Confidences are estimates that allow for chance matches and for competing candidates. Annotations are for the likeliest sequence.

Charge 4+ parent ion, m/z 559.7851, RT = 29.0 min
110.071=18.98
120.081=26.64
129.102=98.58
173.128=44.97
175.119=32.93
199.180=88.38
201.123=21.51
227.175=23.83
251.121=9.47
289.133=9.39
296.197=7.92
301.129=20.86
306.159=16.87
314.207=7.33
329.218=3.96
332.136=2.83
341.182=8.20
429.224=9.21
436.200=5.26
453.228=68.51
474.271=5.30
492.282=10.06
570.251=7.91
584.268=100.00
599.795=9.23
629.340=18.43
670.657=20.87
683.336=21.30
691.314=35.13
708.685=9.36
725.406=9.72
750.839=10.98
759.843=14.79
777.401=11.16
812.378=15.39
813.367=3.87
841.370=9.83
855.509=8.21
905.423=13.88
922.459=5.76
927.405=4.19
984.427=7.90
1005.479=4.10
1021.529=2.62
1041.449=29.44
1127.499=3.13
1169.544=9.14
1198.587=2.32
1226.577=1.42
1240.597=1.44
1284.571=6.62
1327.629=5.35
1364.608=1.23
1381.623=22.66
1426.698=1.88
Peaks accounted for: 110.071 [imm. H] | 120.081 [imm. F] | 173.128 [int. LS-CO] | 175.119 [y1] | 199.180 [a2] | 201.123 [int. LS] | 227.175 [b2] | 289.133 [y2-NH3] | 296.197 [b3-H2O] | 301.129 [int. YH] | 306.159 [y2] | 314.207 [b3] | 329.218 [int. SLK] | 341.182 [int. PDK] | 429.224 [int. KYH] | 436.200 [y3-NH3] | 453.228 [y3] | 492.282 [int. SLKY] | 570.251 [int. PDKGGD] | 584.268 [y4] | 670.657 [y17+++] | 683.336 [y5] | 691.314 [y12++] | 750.839 [y13-H2O++] | 759.843 [y13++] | 777.401 [b14++] | 812.378 [y6] | 841.370 [y14++] | 855.509 [b7] | 905.423 [y15++] | 927.405 [y7] | 984.427 [y8] | 1005.479 [y17++] | 1041.449 [y9] | 1169.544 [y10] | 1284.571 [y11] | 1364.608 [y12-NH3] | 1381.623 [y12]
Peptide call: LLSLKYHPDKGGDEVMFMR
Assignment confidence: 99%
Not ruled out: nothing close
Modifications: none; Elemental formula: C100H158N26O28S2; Theoretical neutral mass: 2235.1180 Da; Bonds covered: 17 of 18; Protein: Translocation protein SEC63 homolog (SEC63, Q9UGP8); Location: 126-144; Protein's organism: Homo sapiens; Precursor neutral mass: 2235.111 Da; Order taken from the database: none

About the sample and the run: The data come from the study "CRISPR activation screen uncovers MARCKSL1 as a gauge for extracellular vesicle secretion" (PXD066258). Material from Homo sapiens was analysed. Protease used: trypsin. The data were collected using HCD fragmentation.